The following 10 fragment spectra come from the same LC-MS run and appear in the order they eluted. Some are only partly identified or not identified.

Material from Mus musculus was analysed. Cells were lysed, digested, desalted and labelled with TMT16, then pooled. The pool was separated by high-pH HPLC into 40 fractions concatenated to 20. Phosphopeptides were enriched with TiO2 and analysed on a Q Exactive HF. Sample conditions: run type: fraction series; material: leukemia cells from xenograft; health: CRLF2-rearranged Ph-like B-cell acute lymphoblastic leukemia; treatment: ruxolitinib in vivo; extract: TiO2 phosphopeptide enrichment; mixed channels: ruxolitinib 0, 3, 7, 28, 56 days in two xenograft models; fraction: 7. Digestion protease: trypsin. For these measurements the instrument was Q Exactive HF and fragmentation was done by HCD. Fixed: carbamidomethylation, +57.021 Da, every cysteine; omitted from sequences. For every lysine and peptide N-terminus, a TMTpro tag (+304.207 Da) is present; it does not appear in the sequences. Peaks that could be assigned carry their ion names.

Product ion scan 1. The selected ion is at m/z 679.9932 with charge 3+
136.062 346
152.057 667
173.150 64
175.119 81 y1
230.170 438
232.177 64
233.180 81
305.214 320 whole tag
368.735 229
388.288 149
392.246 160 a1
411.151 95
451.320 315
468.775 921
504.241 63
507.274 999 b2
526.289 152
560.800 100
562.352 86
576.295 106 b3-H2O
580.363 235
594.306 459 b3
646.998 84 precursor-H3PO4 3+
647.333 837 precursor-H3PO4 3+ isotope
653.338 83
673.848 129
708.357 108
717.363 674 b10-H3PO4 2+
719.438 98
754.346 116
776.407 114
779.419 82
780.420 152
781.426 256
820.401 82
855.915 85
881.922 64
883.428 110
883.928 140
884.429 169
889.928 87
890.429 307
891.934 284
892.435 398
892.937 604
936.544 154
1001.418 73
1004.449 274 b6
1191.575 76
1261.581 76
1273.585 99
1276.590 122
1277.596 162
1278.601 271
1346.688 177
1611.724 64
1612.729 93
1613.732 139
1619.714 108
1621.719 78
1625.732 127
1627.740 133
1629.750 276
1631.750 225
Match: DSSRS(ph)SFRSHFSPR picked at isotope +1 - speculative; or DSSRSS(ph)FRSHFSPR picked at isotope +1 - speculative; or DSSRSSFRS(ph)HFSPR picked at isotope +1 - speculative; or DSS(ph)RSSFRSHFSPR picked at isotope +1 - speculative
The peaks do not settle the modification site.

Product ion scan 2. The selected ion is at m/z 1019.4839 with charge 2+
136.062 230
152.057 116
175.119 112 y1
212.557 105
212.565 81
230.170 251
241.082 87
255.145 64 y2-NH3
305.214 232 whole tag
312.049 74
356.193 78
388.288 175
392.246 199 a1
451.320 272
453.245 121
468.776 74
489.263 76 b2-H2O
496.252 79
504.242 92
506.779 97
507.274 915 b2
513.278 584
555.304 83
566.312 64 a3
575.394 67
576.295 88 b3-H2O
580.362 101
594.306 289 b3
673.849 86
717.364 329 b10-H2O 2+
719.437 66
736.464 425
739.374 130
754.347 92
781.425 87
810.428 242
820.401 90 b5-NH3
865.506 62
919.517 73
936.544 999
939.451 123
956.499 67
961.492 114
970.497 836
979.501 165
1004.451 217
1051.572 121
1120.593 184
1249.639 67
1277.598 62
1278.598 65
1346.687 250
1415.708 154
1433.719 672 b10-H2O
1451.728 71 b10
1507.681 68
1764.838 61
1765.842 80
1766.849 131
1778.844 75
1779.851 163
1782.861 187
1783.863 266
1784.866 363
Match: DSSRSSFRSHFS(ph)PR picked at isotope +1 - speculative; or DSSRSS(ph)FRSHFSPR picked at isotope +1 - speculative; or DSSRS(ph)SFRSHFSPR picked at isotope +1 - speculative; or DSSRSSFRS(ph)HFSPR picked at isotope +1 - speculative
The peaks do not settle the modification site.

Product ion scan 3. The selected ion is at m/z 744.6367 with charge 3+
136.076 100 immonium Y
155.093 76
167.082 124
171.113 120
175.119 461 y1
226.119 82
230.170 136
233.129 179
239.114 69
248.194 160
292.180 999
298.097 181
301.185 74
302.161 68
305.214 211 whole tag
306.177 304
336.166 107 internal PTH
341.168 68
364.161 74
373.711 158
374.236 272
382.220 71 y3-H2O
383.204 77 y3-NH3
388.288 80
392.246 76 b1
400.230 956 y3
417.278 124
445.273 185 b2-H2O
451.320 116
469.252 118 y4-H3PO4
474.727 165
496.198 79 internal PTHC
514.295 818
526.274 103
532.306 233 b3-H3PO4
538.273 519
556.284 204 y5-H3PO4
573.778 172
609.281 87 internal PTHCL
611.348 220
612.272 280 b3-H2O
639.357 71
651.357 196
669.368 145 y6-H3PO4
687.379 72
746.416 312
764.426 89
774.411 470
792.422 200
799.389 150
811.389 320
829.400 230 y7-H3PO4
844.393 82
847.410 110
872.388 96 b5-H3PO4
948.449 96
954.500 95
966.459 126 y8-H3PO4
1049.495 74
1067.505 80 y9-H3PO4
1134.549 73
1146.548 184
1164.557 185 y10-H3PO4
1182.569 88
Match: SAS(ph)PY(ph)PTHCLSS(ph)PQR - tentative; or S(ph)ASPY(ph)PTHCLSS(ph)PQR - speculative; or S(ph)AS(ph)PYPTHCLSS(ph)PQR - speculative
The peaks do not settle the modification site.
From protein: Zinc finger CCCH domain-containing protein 13 (Zc3h13, E9Q784)

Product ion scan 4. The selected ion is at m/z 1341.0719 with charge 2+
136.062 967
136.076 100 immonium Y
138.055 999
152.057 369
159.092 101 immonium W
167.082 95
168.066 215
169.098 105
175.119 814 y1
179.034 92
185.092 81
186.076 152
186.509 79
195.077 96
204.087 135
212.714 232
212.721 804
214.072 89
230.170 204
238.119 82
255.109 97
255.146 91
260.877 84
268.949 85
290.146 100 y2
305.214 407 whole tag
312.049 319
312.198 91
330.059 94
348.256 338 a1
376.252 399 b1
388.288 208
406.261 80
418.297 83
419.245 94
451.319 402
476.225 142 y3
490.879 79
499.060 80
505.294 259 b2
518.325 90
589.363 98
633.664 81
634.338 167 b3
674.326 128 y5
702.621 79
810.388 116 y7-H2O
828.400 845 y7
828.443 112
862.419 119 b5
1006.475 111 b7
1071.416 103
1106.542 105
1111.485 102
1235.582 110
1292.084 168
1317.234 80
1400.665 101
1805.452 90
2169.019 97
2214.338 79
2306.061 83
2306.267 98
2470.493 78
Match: AEENNSGVESSGYGS(ph)PGPTWDR picked at isotope +1 - tentative; or AEENNSGVES(ph)SGYGSPGPTWDR picked at isotope +1 - speculative; or AEENNSGVESS(ph)GYGSPGPTWDR picked at isotope +1 - speculative; or AEENN(deam)SGVES(ph)SGYGSPGPTWDR - speculative

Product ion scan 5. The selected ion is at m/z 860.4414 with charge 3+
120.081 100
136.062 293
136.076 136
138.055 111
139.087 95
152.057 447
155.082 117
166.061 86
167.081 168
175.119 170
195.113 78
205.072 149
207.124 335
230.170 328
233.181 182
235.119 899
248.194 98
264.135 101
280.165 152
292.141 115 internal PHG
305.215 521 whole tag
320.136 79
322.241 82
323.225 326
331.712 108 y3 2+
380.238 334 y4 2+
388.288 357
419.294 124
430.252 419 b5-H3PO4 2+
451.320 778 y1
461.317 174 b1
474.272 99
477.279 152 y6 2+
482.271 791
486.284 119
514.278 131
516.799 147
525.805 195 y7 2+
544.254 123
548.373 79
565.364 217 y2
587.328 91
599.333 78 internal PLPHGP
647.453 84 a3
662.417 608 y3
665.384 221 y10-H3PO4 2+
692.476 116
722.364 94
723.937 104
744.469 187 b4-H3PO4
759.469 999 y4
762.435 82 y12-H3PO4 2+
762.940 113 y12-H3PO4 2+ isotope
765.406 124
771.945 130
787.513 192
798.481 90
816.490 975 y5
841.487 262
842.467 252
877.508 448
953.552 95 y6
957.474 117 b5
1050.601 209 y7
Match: RTLS(ph)DPPS(ph)PLPHGPPNK picked at isotope +1 - fair; or RT(ph)LSDPPS(ph)PLPHGPPNK picked at isotope +1 - speculative
The peaks do not settle the modification site.
From protein: Arf-GAP with SH3 domain, ANK repeat and PH domain-containing protein 1 (Asap1, Q9QWY8)

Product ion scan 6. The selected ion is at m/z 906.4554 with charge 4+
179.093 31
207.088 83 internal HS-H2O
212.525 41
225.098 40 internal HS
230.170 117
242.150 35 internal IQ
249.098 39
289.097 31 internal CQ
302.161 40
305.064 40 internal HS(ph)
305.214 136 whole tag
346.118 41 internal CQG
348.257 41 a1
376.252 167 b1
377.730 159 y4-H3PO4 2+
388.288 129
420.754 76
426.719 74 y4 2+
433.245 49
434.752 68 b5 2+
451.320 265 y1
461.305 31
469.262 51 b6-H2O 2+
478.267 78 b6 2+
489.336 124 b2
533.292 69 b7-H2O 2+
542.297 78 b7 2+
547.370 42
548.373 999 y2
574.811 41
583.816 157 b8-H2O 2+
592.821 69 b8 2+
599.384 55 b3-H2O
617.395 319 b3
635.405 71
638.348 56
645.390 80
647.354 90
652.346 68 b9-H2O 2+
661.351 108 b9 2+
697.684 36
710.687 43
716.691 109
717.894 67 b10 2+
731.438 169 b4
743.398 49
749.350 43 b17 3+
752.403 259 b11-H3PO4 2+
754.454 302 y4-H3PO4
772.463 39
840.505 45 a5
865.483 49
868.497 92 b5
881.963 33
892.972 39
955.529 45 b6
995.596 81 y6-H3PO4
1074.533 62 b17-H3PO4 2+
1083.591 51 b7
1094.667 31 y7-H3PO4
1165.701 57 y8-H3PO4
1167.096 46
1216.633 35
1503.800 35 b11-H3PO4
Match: AIQNHSQTHLS(ph)PTTCQGIAVLQHS(ph)PK picked at isotope +1 - good
From protein: Hemogen (Hemgn, Q9ERZ0)

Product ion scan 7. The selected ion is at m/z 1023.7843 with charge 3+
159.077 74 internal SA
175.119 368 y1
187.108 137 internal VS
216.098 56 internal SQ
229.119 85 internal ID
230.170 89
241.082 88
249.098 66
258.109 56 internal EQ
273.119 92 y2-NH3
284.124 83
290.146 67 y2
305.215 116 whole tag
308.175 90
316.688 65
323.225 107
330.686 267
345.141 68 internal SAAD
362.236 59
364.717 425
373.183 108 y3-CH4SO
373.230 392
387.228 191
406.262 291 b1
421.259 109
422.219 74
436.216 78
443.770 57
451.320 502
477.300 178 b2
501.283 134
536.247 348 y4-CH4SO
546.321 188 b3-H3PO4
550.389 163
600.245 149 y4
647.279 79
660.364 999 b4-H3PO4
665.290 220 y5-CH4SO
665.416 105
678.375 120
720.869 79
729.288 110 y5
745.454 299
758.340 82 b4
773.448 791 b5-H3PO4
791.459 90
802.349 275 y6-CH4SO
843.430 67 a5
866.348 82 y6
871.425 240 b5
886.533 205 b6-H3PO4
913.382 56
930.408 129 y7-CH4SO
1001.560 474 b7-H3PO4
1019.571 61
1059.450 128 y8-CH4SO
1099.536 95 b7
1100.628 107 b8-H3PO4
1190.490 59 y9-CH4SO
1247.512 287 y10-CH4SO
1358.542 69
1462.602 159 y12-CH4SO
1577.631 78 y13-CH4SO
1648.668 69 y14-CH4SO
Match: TAS(ph)NIIDVSAADSQGMEQHEYM(ox)DR picked at isotope +1 - firm
From protein: Ragulator complex protein LAMTOR1 (Lamtor1, Q9CQ22)

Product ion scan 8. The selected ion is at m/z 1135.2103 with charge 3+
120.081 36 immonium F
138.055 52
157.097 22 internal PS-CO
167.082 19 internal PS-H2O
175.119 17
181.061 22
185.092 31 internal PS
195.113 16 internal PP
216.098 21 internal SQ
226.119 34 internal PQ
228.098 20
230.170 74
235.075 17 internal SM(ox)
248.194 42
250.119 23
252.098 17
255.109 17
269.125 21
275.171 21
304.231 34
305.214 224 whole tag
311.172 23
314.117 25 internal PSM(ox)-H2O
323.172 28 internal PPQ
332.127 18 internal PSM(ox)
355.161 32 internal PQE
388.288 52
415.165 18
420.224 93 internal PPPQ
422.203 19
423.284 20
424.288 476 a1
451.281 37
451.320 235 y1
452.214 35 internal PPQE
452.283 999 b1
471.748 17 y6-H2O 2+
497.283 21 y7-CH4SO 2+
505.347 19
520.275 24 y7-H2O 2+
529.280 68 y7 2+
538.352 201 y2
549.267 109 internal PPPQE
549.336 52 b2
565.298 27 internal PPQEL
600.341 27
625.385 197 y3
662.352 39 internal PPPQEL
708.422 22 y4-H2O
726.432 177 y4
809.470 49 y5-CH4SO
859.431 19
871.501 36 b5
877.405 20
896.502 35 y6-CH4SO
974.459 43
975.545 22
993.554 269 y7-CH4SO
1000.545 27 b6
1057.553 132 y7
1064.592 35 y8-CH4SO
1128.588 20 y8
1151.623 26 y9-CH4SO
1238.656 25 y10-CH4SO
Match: FPPPQELS(ph)QDSFGSQASSAPSM(ox)TSSK picked at isotope +1 - speculative; or FPPPQELSQDSFGSQAS(ph)SAPSM(ox)TSSK picked at isotope +1 - speculative; or FPPPQELSQDSFGSQASS(ph)APSM(ox)TSSK picked at isotope +1 - speculative; or FPPPQELSQDS(ph)FGSQASSAPSM(ox)TSSK picked at isotope +1 - speculative
The peaks do not settle the modification site.

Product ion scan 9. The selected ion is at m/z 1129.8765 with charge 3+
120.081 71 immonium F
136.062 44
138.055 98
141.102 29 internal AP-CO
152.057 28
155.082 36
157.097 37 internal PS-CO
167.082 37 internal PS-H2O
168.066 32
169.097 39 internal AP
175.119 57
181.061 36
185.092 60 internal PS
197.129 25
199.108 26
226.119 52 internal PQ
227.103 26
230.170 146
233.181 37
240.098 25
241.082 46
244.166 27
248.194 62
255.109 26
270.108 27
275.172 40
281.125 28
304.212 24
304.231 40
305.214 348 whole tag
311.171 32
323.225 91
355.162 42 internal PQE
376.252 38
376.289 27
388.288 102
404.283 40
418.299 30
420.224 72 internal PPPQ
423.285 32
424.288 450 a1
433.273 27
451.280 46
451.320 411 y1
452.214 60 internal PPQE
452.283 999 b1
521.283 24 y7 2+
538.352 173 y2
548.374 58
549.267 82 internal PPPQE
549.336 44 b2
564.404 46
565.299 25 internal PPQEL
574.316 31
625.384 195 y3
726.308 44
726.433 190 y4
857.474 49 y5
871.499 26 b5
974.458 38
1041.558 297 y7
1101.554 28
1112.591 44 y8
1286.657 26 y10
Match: FPPPQELS(ph)QDSFGSQASSAPSMTSSK picked at isotope +1 - tentative; or FPPPQELSQDS(ph)FGSQASSAPSMTSSK picked at isotope +1 - speculative; or FPPPQELSQDSFGS(ph)QASSAPSMTSSK picked at isotope +1 - speculative
The peaks do not settle the modification site.
From protein: AT-rich interactive domain-containing protein 1A (Arid1a, A2BH40)

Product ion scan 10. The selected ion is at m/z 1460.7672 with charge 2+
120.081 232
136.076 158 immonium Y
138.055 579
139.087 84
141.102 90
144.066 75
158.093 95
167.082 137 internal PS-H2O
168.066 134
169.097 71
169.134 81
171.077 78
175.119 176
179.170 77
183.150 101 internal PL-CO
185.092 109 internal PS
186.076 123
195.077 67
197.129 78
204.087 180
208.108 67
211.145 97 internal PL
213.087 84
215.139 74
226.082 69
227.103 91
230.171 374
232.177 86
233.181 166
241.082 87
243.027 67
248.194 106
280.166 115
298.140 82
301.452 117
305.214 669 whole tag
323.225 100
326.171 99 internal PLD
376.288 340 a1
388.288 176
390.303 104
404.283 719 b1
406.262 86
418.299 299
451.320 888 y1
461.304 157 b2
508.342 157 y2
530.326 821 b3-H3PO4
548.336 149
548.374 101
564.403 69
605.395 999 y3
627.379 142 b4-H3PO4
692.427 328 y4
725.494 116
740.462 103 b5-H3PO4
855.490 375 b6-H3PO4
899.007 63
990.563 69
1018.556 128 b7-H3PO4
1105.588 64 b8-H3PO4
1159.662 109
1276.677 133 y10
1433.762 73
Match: VGS(ph)PLDYSLVDLPSTNGQSPGK picked at isotope +1 - fair